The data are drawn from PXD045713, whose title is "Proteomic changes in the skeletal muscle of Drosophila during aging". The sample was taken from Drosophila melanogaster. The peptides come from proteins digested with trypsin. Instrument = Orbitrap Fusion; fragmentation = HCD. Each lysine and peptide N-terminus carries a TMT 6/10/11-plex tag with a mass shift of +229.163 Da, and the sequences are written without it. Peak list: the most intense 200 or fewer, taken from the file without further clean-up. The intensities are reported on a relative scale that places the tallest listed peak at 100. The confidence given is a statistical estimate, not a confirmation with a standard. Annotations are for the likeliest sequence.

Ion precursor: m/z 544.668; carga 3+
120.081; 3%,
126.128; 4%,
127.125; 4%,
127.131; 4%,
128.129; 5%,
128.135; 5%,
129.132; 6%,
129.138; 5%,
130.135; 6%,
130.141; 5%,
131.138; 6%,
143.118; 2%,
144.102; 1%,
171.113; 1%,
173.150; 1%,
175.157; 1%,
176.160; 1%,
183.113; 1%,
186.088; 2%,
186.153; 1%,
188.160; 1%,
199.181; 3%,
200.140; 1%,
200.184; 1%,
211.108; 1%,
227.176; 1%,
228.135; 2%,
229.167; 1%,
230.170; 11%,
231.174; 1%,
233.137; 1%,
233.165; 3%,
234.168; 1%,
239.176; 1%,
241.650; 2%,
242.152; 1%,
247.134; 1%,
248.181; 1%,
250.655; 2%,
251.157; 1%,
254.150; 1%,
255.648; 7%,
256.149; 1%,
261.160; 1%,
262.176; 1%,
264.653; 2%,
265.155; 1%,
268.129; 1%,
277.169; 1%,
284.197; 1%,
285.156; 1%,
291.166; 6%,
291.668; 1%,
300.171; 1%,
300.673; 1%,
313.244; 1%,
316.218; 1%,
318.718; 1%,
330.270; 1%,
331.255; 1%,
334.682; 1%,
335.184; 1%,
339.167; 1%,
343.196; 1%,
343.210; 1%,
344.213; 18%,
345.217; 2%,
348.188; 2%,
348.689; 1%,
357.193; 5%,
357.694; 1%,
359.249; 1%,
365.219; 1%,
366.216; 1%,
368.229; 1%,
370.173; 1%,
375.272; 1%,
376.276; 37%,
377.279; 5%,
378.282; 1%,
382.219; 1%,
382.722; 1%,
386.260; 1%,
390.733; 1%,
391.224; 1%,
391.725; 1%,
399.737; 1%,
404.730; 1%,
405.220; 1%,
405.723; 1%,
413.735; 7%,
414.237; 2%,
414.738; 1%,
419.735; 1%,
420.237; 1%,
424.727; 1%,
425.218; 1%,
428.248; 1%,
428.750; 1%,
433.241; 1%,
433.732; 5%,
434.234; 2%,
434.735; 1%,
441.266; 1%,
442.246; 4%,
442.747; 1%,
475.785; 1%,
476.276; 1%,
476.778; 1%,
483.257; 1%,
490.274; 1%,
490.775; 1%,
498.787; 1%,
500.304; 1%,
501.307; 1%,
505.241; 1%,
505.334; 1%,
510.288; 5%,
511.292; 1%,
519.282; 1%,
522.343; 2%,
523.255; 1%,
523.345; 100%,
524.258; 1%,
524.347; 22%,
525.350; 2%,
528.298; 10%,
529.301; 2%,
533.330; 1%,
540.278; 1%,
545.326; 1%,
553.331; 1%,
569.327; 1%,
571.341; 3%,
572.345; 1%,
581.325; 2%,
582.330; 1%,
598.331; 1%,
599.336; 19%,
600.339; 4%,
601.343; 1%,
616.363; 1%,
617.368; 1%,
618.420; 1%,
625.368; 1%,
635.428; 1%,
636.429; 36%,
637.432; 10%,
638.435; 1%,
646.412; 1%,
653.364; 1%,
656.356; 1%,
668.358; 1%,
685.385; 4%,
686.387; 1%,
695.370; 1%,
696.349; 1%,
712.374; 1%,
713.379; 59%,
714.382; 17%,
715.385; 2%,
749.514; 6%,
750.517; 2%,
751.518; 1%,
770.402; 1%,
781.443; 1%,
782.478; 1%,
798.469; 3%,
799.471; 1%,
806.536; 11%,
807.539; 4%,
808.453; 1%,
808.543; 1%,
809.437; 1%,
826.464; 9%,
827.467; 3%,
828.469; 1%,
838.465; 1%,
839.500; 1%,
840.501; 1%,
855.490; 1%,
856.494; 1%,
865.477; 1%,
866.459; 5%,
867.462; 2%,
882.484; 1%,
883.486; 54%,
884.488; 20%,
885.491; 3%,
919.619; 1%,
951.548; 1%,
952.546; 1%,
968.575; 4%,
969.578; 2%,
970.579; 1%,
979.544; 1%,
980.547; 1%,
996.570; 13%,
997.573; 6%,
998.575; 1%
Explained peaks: 523.35 is y2; 713.38 is b5; 883.49 is b7; 376.28 is y1; 636.43 is y3; 524.35 is y2 13C; 884.49 is b7 13C; 599.34 is b4; 344.21 is b1; 714.38 is b5 13C; 996.57 is b8; 806.54 is y5; 230.17 is whole tag; 528.30 is b3; 637.43 is y3 13C; 826.46 is b6; 749.51 is y4; 131.14 is reporter ion; 130.14 is reporter ion; 129.13 is reporter ion; 997.57 is b8 13C; 130.14 is reporter ion; 129.14 is reporter ion; 866.46 is b7-NH3; 510.29 is b3-H2O; 377.28 is y1 13C; 128.13 is reporter ion; 128.14 is reporter ion; 968.58 is a8; 685.39 is a5; 807.54 is y5 13C; 127.13 is reporter ion; 600.34 is b4 13C; 127.13 is reporter ion; 126.13 is reporter ion; 571.34 is a4; 199.18 is int LI-CO; 798.47 is a6; 827.47 is b6 13C; 885.49 is b7 13C2; 120.08 is imm(F); 233.17 is int IF-CO; 581.33 is b4-H2O; 186.09 is int AN; 228.14 is int NL; 750.52 is y4 13C; 529.30 is b3 13C; 345.22 is b1 13C; 525.35 is y2 13C2; 715.39 is b5 13C2; 969.58 is a8 13C; 867.46 is b7-NH3 13C; 143.12 is int LG-CO; 979.54 is b8-NH3; 316.22 is a1; 695.37 is b5-H2O; 441.27 is b2; 500.30 is a3; 370.17 is int PSAN; 855.49 is a7; 686.39 is a5 13C; 200.14 is int NL-CO; 171.11 is int LG; 284.20 is int LGL; 285.16 is int NLG; 638.44 is y3 13C2; 799.47 is a6 13C; 998.58 is b8 13C2; 511.29 is b3-H2O 13C; 227.18 is int LI; 540.28 is int PSANLG; 231.17 is whole tag 13C; 262.18 is y2++; 980.55 is b8-NH3 13C; 572.35 is a4 13C; 318.72 is y3++; 359.25 is y1-NH3; 261.16 is int IF; 505.33 is y2-H2O; 696.35 is b5-NH3; 919.62 is y6; 582.33 is b4-H2O 13C; 618.42 is y3-H2O; 808.54 is y5 13C2; 601.34 is b4 13C2; 856.49 is a7 13C; 865.48 is b7-H2O; 828.47 is b6 13C2; 483.26 is int PSANL; 970.58 is a8 13C2; 234.17 is int IF-CO 13C; 200.18 is int LI-CO 13C; 751.52 is y4 13C2; 808.45 is b6-H2O; 378.28 is y1 13C2; 501.31 is a3 13C; 809.44 is b6-NH3
Top hit: NPSANLGLIFK
Confidence in the match: 99%
Modified residues: only the fixed ones
Formula: C70[13C]8H128N16[15N]2O19
Intensity explained: 86%
Neutral mass: 1630.982 Da
Order taken from the database: none